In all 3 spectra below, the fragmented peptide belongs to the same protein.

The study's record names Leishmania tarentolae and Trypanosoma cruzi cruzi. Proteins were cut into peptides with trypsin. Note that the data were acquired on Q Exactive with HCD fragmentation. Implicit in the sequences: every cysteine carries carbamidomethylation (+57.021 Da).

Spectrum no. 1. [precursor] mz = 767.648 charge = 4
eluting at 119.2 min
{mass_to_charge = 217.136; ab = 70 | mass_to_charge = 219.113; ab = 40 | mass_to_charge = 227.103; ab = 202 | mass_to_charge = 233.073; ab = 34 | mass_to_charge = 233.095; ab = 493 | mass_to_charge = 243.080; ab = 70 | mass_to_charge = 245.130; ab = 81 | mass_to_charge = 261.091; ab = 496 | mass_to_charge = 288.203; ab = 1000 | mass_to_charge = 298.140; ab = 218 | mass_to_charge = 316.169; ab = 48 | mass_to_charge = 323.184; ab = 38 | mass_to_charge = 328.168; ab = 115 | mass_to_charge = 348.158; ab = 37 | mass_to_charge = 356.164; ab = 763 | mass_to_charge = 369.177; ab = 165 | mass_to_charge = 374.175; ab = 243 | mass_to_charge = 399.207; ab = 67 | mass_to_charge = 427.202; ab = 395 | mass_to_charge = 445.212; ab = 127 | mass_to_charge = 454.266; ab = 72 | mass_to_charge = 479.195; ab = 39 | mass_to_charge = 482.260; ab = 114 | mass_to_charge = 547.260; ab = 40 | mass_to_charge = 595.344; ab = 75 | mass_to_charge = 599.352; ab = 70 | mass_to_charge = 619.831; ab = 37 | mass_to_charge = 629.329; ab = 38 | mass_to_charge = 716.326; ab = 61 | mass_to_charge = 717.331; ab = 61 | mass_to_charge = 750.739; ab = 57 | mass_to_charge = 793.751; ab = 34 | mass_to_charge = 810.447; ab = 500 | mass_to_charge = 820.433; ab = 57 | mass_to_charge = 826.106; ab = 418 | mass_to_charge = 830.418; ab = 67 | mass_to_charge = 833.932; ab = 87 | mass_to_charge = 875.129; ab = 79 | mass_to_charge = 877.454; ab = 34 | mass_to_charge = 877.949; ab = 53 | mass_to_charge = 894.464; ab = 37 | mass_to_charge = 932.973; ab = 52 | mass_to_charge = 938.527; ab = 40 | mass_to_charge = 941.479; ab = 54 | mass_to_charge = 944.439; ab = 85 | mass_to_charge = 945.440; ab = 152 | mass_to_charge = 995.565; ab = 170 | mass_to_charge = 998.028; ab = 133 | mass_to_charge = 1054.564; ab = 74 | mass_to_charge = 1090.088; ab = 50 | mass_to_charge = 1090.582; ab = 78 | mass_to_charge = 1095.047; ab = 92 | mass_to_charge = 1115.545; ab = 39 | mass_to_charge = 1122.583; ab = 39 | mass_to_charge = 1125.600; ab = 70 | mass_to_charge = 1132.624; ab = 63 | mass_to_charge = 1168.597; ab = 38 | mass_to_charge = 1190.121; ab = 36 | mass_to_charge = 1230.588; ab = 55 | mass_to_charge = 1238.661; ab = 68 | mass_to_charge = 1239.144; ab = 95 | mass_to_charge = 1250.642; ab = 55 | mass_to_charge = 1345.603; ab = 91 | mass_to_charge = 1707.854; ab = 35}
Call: EMLAFPEAALLQNKESYHGKPNPVDLR
How sure: high, 99%
Assignments:
int. ML-CO: 217.136
int. AF: 219.113
int. PE: 227.103
a2: 233.095
b2-H2O: 243.080
int. ML: 245.130
b2: 261.091
y2: 288.203
int. PEA: 298.140
int. MLA: 316.169
int. HGK: 323.184
b3-H2O: 356.164
int. PEAA: 369.177
b3: 374.175
b4-H2O: 427.202
b4: 445.212
int. PEAAL: 482.260
int. PEAALL: 595.344
y5: 599.352
y20³⁺: 750.739
y21³⁺: 793.751
y7: 810.447
y14²⁺: 820.433
y22³⁺: 826.106
y23³⁺: 875.129
y15²⁺: 877.454
b16-H2O²⁺: 877.949
y16-NH3²⁺: 932.973
y16²⁺: 941.479
y9: 995.565
y17²⁺: 998.028
y18²⁺: 1054.564
y19²⁺: 1090.088
y19²⁺ 13C: 1090.582
y20²⁺: 1125.600
y10: 1132.624
b11-H2O: 1168.597
y21²⁺: 1190.121
y22²⁺: 1238.661

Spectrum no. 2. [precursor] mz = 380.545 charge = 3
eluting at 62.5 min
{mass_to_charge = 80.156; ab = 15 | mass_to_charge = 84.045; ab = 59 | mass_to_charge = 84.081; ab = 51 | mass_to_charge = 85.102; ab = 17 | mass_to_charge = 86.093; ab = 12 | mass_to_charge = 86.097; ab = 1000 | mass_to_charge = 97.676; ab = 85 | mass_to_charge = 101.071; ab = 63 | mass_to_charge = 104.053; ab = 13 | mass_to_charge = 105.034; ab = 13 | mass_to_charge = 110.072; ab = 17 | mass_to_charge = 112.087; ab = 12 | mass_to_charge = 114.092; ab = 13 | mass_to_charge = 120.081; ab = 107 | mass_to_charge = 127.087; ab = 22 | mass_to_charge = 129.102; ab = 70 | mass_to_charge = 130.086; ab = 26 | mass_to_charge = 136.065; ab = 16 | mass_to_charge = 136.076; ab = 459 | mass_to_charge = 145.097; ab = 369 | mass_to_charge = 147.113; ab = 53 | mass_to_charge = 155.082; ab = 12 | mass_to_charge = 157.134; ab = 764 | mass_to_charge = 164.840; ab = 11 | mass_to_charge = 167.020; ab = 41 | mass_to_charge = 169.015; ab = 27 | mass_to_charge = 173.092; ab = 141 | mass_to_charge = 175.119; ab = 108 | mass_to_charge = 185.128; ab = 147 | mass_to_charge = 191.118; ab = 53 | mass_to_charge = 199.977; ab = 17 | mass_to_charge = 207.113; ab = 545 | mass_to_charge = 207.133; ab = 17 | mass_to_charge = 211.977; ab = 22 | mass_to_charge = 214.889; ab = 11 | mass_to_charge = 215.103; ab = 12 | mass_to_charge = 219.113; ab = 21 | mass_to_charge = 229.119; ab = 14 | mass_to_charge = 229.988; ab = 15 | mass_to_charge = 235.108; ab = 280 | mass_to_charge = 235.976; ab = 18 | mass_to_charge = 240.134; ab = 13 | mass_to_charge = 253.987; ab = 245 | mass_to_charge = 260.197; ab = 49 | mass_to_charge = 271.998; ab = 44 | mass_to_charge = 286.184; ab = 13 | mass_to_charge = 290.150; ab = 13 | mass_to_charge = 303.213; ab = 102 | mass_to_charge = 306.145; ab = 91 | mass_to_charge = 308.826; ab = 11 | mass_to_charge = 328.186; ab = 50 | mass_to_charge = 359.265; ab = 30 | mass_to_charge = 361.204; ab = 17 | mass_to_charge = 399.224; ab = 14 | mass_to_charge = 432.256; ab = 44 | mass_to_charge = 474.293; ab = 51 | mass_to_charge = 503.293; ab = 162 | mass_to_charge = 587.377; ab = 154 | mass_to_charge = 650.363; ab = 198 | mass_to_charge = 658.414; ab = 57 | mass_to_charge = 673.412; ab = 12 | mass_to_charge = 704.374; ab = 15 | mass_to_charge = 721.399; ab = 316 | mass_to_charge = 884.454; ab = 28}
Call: AIAYAFAEKR
How sure: high, 99%
Assignments:
imm E-H2O: 84.045
imm K-NH3: 84.081
imm L/I: 86.097
imm R-NH3: 112.087
imm F: 120.081
imm Y: 136.076
a2: 157.134
y1: 175.119
b2: 185.128
int. AF-CO: 191.118
int. AY-CO: 207.113
int. AF: 219.113
int. AY: 235.108
y2-NH3: 286.184
int. AFA: 290.150
y2: 303.213
int. AYA: 306.145
y6²⁺: 361.204
y3: 432.256
y4: 503.293
y5: 650.363
y6-NH3: 704.374
y6: 721.399
y7: 884.454

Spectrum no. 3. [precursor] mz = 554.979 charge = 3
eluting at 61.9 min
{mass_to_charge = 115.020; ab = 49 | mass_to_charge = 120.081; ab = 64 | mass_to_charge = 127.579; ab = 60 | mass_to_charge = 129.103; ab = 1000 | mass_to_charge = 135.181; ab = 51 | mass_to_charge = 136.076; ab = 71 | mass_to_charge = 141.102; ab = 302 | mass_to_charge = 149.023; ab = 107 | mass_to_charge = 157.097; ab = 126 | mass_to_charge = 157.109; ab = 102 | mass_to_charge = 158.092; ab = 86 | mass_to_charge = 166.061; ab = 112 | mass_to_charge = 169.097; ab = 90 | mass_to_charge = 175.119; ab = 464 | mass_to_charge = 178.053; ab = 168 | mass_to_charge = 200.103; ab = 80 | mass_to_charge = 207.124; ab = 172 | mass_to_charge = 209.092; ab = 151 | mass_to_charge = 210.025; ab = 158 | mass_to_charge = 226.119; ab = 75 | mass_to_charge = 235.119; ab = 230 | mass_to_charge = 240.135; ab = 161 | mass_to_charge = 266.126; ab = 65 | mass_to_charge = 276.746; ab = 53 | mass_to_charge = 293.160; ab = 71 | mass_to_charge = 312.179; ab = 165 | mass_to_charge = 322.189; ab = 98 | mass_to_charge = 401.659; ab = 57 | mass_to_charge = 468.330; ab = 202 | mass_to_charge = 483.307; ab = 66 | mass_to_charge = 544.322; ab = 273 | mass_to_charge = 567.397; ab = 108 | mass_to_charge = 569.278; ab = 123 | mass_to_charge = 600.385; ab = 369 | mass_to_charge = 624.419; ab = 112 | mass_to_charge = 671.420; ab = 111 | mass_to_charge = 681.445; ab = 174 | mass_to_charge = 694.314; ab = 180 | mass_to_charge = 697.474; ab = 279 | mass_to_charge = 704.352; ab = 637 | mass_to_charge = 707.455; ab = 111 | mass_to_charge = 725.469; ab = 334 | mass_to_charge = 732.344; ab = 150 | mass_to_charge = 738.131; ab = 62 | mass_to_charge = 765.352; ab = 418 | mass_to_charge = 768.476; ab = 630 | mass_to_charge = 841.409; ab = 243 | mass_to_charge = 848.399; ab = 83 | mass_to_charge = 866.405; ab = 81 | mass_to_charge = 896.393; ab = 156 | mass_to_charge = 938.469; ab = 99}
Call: RVLVVGTPHCANIAR
How sure: high, 99%
Assignments:
y1-H2O: 157.109
y1-NH3: 158.092
y1: 175.119
b4: 468.330
y5: 544.322
b5: 567.397
b6: 624.419
a7: 697.474
y6: 704.352
b7-H2O: 707.455
b7: 725.469
y7: 841.409
y8: 938.469

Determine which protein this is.
Uncharacterized protein (LtaPh_3543600, A0A640KT76, Leishmania tarentolae).

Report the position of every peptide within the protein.
RVLVVGTPHCANIAR (271-285), AIAYAFAEKR (418-427), EMLAFPEAALLQNKESYHGKPNPVDLR (516-542).

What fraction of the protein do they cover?
52 of the 549 residues, or 9%.